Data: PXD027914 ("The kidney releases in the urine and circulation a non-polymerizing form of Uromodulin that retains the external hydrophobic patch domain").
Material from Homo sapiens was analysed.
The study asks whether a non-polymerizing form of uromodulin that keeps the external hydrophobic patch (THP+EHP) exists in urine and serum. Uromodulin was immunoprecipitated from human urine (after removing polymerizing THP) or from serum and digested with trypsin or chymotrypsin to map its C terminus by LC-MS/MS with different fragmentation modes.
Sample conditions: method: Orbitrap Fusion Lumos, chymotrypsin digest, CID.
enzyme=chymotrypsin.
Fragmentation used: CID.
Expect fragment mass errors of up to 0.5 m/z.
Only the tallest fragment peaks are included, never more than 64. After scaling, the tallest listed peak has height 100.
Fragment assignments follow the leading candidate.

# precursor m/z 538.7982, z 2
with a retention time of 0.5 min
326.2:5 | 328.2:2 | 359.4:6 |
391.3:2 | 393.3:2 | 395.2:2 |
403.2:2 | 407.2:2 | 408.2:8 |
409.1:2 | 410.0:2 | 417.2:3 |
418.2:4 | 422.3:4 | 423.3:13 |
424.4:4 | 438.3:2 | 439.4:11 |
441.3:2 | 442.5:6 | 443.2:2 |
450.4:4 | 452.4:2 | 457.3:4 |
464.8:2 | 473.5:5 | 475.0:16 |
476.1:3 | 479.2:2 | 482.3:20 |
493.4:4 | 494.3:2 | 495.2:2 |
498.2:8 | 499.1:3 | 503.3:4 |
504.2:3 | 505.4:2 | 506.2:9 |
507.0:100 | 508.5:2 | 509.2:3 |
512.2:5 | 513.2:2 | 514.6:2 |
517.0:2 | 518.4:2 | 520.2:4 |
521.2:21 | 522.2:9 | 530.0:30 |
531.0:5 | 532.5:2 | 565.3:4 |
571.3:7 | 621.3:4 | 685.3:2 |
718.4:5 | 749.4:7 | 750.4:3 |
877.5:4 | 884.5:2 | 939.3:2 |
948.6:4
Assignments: y4 (506.2); y5 (621.3); y6 (749.4); y7 (877.5); y7++ (439.4); y8 (948.6); y8++ (475.0); b5 (571.3); b6 (718.4); b4-H2O (438.3); precursor-H2O++ (530.0); y6 M+1 (750.4)
Ranking:
* KAKQDM[+15.9949]ARL (99%)
Modifications: oxidation on M6 | Molecular formula: C44H81N15O14S | Calculated mass: 1075.5808 Da | Precursor mass error: +1.0 ppm | Intensity explained: 25% | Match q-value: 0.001 | Neutral mass: 1075.582 Da | Termini: one end was not made by the enzyme